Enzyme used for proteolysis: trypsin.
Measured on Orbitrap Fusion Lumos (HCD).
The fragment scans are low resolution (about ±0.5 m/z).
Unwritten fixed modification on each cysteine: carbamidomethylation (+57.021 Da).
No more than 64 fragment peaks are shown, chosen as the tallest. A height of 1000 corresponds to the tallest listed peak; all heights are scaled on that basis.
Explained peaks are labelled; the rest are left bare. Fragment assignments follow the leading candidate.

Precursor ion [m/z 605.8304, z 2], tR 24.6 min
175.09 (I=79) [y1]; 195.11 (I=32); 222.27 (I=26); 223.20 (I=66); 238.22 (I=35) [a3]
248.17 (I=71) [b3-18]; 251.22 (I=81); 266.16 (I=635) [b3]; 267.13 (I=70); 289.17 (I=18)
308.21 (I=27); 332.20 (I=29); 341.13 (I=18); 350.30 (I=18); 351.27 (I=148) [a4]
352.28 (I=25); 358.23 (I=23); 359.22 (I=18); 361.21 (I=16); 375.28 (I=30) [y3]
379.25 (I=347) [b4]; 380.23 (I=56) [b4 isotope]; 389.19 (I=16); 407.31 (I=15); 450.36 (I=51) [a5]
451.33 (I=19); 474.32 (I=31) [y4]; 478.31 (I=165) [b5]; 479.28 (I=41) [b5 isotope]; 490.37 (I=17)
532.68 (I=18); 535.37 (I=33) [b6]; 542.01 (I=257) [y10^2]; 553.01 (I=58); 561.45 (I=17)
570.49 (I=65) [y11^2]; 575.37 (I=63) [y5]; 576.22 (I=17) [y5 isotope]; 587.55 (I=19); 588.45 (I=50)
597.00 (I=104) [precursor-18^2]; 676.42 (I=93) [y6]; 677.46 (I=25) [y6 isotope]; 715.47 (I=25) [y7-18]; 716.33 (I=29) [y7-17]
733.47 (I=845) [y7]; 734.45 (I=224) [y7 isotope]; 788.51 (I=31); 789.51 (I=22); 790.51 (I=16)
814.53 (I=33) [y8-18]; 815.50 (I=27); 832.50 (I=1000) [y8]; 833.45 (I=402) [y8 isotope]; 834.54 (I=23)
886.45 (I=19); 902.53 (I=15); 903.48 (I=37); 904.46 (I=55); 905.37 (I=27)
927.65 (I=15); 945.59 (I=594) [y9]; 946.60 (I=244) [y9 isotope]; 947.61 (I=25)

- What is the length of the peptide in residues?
  The peptide has 12 residues.

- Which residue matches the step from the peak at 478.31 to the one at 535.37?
  The gap amounts to 57.06; the matching residue is glycine (G) at residue mass 57.02.

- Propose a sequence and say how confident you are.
  AGHLVGTTVAER (confidence 0.99)

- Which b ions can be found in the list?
  b3, b4, b5 and b6.